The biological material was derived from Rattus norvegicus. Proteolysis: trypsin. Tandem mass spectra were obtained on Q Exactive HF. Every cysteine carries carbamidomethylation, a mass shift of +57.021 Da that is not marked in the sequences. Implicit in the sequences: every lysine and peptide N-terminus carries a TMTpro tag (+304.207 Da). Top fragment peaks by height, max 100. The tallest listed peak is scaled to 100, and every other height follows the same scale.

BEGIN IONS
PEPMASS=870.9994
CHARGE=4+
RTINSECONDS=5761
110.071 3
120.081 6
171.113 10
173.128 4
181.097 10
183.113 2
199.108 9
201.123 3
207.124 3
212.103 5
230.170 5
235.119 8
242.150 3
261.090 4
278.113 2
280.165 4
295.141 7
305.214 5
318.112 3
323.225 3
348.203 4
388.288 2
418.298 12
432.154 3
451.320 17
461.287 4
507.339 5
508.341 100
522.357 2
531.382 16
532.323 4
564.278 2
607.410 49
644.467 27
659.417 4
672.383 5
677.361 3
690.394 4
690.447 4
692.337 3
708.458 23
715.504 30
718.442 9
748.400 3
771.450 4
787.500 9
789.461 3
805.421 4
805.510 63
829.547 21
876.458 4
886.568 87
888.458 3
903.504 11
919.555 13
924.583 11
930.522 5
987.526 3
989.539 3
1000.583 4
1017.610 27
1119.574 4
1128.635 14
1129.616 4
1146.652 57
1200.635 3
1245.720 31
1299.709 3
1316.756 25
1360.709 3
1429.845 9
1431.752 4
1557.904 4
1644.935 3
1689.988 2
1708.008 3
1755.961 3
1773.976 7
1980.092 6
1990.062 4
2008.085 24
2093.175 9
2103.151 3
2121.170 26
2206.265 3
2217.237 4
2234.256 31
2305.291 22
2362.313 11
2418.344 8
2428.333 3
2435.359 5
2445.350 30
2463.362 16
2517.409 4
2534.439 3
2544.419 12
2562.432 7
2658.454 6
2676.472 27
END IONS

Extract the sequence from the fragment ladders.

The precursor's neutral mass is 3479.968 Da, given m/z 870.9994 and charge 4+.

The y ladder begins at 19.018 (water plus a proton) and is read from the C-terminus:
y1 451.320: +432.302 = K(+304.21)
y2 508.341: +57.021 = G
y3 607.410: +99.069 = V
y4 708.458: +101.048 = T
y5 805.510: +97.052 = P
y6 919.555: +114.045 = N
y? 1708.008: +788.453 = a gap, left open
From the last y ion to the whole peptide (MH+): 1772.97 = a gap, left open

b ions read from the N-terminal end; the starting point is a proton (1.007):
b1 418.298: +417.291 = L/I with the terminal +304.21
b2 531.382: +113.084 = L/I
b3 644.467: +113.085 = L/I
b4 715.504: +71.037 = A
b5 829.547: +114.043 = N
b6 886.568: +57.021 = G
b7 1017.610: +131.042 = M
b8 1146.652: +129.042 = E
b9 1245.720: +99.068 = V
b10 1316.756: +71.036 = A
b11 1429.845: +113.089 = L/I
b12 1557.904: +128.059 = Q
b13 1644.935: +87.031 = S
b14 1773.976: +129.041 = E
b16 2008.085: +234.109 = possibly A + Y, or F + S, or H + P
b17 2121.170: +113.085 = L/I
b18 2234.256: +113.086 = L/I
b19 2305.291: +71.035 = A
b20 2362.313: +57.022 = G
b21 2463.362: +101.049 = T
b22 2562.432: +99.070 = V
b23 2676.472: +114.040 = N

Putting the steps together: LLLANGMEVALQSE[234.109]LLAGTVNPTVGK. This is not a full sequence. L is written for L/I.

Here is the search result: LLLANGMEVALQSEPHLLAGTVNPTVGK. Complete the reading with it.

234.109: PH, 234.112 by calculation
Its calculated mass is 3479.967 Da, and the precursor gives 3479.968.

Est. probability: 0.99
Assignments: 451.320 y1, 508.341 y2, 607.410 y3, 708.458 y4, 805.510 y5, 919.555 y6, 1708.008 y14, 418.298 b1, 531.382 b2, 644.467 b3, 715.504 b4, 829.547 b5, 886.568 b6, 1017.610 b7, 1146.652 b8, 1245.720 b9, 1316.756 b10, 1429.845 b11, 1557.904 b12, 1644.935 b13, 1773.976 b14, 2008.085 b16, 2121.170 b17, 2234.256 b18, 2305.291 b19, 2362.313 b20, 2463.362 b21, 2562.432 b22, 2676.472 b23, 690.447 y4-H2O, 787.500 y5-H2O, 1689.988 y14-H2O, 1000.583 b7-NH3, 1128.635 b8-H2O, 1129.616 b8-NH3, 1755.961 b14-H2O, 1990.062 b16-H2O, 2103.151 b17-H2O, 2217.237 b18-NH3, 2445.350 b21-H2O, 2544.419 b22-H2O, 2658.454 b23-H2O, 1980.092 a16, 2093.175 a17, 2206.265 a18, 2435.359 a21, 2534.439 a22, 171.113 int(VA), 173.128 int(TV-CO), 181.097 int(PT-H2O), 183.113 int(TV-H2O), 199.108 int(PT), 201.123 int(TV), 207.124 int(PH-CO), 212.103 int(NP), 235.119 int(PH), 242.150 int(LQ), 261.090 int(ME), 318.112 int(GME), 348.203 int(PHL), 432.154 int(NGME), 461.287 int(PHLL), 532.323 int(PHLLA), 110.071 imm. H, 305.214 whole tag